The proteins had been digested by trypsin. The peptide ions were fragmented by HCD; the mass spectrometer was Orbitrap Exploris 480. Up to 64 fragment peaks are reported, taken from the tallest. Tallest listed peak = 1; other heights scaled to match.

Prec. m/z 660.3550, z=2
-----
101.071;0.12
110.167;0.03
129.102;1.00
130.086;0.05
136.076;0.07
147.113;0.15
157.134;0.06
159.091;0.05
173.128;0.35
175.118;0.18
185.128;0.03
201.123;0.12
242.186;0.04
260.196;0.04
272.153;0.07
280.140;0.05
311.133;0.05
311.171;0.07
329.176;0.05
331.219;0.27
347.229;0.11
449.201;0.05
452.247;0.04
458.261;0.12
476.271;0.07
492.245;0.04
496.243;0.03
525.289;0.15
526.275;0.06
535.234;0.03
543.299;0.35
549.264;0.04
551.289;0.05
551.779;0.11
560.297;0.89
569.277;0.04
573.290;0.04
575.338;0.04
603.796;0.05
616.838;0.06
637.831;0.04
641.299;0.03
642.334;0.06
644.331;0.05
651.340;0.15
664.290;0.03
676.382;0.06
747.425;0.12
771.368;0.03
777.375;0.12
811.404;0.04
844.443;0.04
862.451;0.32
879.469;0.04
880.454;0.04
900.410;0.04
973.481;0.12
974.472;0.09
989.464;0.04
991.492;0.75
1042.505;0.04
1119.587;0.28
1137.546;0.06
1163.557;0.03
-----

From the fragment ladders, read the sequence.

The 2+ precursor ion, m/z 660.3550, has neutral mass 1318.695 Da.

y ladder from the C-terminus, baseline water + proton = 19.018:
y1 147.113: +128.095 = K
y2 260.196: +113.083 = L/I
y3 347.229: +87.033 = S
y4 476.271: +129.042 = E
y5 575.338: +99.067 = V
y6 676.382: +101.044 = T
y7 747.425: +71.043 = A
y8 862.451: +115.026 = D
y9 991.492: +129.041 = E
y10 1119.587: +128.095 = K
From the last y ion to the whole peptide (MH+): 200.12 = possibly L/I + S, or T + V (order not shown)

Reading from the N-terminal end, the b series starts at a proton (1.007):
b2 201.123: +200.116 = possibly L/I + S, or T + V (order not shown)
b4 458.261: +257.138 = possibly E + K, or R + T (order not shown)
b5 573.290: +115.029 = D
b6 644.331: +71.041 = A
b8 844.443: +200.112 = possibly L/I + S, or T + V (order not shown)
b9 973.481: +129.038 = E
End of the b ladder to MH+ - H2O: 328.21 = an unread stretch

Reading, N- to C-terminus: [200.116 Da]KEDATVESLK (unresolved stretches are given as masses). Mass does not tell L from I, so L stands for either.

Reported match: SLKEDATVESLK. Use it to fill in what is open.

SL weighs 200.116, for the gap of 200.116.
Calculated mass 1318.698 Da; observed 1318.695 Da.

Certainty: 99%
Ion assignments:
129.102	y1-H2O
560.297	y10++
991.492	y9
173.128	a2
862.451	y8
1119.587	y10
147.113	y1
458.261	b4
973.481	b9
747.425	y7
201.123	b2
347.229	y3
551.779	y10-NH3++
974.472	y9-NH3
476.271	y4
616.838	y11++
676.382	y6
551.289	y10-H2O++
130.086	y1-NH3
644.331	b6
844.443	b8
260.196	y2
573.290	b5
1042.505	b10-H2O
242.186	y2-H2O
575.338	y5